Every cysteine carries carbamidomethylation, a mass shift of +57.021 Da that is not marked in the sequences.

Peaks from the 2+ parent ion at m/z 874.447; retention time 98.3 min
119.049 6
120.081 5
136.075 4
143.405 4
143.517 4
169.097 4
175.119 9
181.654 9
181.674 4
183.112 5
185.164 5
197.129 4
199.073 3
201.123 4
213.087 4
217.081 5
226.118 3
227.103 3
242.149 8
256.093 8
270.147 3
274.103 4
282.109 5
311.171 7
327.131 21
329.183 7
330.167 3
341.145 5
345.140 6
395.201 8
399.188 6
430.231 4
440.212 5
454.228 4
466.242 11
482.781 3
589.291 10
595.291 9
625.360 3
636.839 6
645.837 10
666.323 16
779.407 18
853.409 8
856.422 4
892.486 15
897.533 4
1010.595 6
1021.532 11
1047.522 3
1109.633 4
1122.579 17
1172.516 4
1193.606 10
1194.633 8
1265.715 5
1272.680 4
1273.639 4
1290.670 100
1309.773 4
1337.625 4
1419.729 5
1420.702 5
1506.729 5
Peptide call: GALSEPATEILAEAGYR, 99%
Formula: C76H122N20O27 | Calculated monoisotopic mass: 1746.8788 Da | Share of listed intensity explained: 64% | Bond coverage: 13 of 16 | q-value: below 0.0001 | Source protein: ATP phosphoribosyltransferase (hisG, P9WMN1) | Neutral mass: 1746.879 Da
Annotation:
mz,ion
175.119,y1 +R
395.201,y3 +GY
466.242,y4 +A
595.291,y5 +E
666.323,y6 +A
779.407,y7 +L
892.486,y8 +I
1021.532,y9 +E
1122.579,y10 +T
1193.606,y11 +A
1290.670,y12 +P
645.837,y12++
1419.729,y13 +E
1506.729,y14 +S
242.149,b3 +GAL
329.183,b4 +S
1273.639,y12-NH3
636.839,y12-H2O++
311.171,b4-H2O
440.212,b5-H2O
169.097,int. PA
183.112,int. LS-H2O
199.073,int. SE-H2O
201.123,int. LS
217.081,int. SE
227.103,int. EP
270.147,int. PAT
330.167,int. LSE
399.188,int. EPAT
625.360,int. PATEIL
136.075,immonium Y

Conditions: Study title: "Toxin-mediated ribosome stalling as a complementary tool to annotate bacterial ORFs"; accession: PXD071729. The sample was taken from Mycobacterium tuberculosis H37Rv. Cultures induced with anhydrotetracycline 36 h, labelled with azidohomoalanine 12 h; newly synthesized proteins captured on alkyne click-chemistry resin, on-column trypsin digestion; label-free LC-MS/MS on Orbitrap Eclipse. Digestion protease: trypsin. Instrument used: Orbitrap Eclipse.